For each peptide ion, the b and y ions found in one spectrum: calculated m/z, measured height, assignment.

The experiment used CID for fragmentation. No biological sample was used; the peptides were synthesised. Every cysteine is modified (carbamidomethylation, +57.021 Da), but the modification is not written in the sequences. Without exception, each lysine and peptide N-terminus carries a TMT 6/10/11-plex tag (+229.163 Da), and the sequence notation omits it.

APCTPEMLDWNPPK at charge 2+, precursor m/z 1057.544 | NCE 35
301.207 30 b_1
376.276 420 y_1
398.260 10 b_2
473.328 170 y_2
558.291 40 b_3
570.381 999 y_3
615.331 30 y_8++
659.338 150 b_4
684.424 180 y_4
728.379 20 y_10++
870.503 559 y_5
885.434 110 b_6
907.444 200 y_13++
985.530 130 y_6
1016.474 110 b_7
1098.615 60 y_7
1129.558 120 b_8
1229.655 80 y_8
1244.585 899 b_9
1358.698 10 y_9
1430.665 130 b_10
1455.750 210 y_10
1544.708 739 b_11
1556.798 40 y_11
1641.760 20 b_12
1813.881 170 y_13